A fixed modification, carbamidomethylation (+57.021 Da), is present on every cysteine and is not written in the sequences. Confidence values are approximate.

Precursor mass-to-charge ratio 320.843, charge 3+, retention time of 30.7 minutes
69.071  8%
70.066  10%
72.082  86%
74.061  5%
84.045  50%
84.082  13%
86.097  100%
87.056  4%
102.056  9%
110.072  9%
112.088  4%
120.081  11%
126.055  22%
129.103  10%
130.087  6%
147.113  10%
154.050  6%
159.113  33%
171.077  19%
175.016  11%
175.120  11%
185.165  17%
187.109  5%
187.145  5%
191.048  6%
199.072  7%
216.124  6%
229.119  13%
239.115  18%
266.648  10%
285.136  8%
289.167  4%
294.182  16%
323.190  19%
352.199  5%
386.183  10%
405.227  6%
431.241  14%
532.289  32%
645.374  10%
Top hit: ESVITHFK
Certainty: secure, 99%
Alternative assignments: none
Modifications: none
Formula: C44H69N11O13
Matched intensity: 77%
Taxon: Homo sapiens
Residues the ladder does not order: E1-V3
Fragment annotation: imm L/I 86.097, imm V 72.082, imm E-H2O 84.045, internal SV-CO 159.113, y4 532.289, y5++ 323.190, internal TH 239.115, y2 294.182, y3 431.241, imm K-NH3 84.082, imm F 120.081, y5 645.374, y4++ 266.648, y1-H2O 129.103, internal THF 386.183, y1 147.113, a1 102.056, imm H 110.072, internal HF 285.136, b2-H2O 199.072, y1-NH3 130.087, y3++ 216.124, internal ITH 352.199, internal SV 187.109, y1++ 74.061

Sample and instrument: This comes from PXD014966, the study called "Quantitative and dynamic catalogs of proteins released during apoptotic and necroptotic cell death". The sample under study is from Homo sapiens. Experimental condition: time: 1 h; method: label-free. The enzyme used for digestion was trypsin. Fragmentation technique: HCD.